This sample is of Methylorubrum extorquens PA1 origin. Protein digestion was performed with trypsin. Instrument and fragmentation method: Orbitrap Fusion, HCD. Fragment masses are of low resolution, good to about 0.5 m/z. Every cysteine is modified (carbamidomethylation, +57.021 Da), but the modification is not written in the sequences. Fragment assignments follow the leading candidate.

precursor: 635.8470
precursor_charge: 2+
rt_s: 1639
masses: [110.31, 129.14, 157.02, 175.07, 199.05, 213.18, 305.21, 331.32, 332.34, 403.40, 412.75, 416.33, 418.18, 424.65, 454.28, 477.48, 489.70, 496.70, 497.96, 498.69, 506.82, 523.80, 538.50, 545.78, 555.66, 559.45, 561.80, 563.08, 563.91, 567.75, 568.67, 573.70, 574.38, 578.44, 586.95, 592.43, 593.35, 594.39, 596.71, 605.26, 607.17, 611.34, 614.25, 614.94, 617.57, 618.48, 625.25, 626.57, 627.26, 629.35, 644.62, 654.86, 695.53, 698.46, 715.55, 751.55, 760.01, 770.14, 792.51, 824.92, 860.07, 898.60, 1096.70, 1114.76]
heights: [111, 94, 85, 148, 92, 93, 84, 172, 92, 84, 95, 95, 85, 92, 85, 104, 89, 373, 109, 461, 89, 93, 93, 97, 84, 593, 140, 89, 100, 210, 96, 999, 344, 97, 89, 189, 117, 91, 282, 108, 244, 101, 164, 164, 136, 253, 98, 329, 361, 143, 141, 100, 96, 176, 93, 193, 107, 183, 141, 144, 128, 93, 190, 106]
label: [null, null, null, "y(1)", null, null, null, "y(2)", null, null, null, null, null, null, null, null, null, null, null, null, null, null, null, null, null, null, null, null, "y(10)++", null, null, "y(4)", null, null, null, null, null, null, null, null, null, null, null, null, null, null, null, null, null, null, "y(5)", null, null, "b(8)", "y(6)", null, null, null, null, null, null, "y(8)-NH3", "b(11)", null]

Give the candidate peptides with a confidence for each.
GSNPTVAALERR
Probability: 99%
Also possible: none found